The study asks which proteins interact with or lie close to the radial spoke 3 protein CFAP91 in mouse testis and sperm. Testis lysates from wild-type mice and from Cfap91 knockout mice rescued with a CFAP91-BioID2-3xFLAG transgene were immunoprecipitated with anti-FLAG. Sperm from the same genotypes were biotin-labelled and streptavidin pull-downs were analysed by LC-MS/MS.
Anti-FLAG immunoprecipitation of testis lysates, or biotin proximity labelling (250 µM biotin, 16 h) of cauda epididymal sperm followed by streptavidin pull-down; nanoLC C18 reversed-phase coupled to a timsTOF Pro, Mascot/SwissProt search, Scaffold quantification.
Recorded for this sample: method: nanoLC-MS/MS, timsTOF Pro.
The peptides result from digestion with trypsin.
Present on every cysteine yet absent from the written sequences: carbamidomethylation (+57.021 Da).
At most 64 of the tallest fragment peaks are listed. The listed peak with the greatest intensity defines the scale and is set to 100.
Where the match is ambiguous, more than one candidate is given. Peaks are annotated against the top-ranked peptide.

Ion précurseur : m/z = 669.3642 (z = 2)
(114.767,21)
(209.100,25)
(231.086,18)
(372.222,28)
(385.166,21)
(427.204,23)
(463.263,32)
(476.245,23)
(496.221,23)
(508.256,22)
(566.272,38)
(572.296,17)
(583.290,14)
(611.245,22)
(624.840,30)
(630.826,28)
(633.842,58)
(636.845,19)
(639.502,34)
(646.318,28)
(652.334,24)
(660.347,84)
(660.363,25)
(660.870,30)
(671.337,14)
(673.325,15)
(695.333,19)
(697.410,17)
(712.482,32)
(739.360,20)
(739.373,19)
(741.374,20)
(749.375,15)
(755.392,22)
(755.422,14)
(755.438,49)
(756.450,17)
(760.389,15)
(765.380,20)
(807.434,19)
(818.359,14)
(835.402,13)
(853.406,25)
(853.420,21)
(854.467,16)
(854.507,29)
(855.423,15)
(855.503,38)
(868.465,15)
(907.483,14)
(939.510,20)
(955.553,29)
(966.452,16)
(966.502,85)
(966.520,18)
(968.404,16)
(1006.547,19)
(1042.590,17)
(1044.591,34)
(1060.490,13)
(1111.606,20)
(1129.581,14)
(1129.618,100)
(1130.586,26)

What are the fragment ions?
209.100 b2
372.222 y3
427.204 b9++
583.290 b6
624.840 y12-H2O++
633.842 y12++
660.363 precursor-H2O++
660.870 precursor-H2O++ isotope
739.373 b8
755.438 y7
835.402 b9-H2O
853.420 b9
854.507 y8
955.553 y9
966.502 b10
1042.590 y10
1111.606 y11-H2O
1129.618 y11

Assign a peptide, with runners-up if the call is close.
AHSSTVGVNLPQK (confidence 0.99)

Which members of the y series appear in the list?
y3, y7, y8, y9, y10, y11 and y12.

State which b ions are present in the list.
b2, b6, b8, b9 and b10.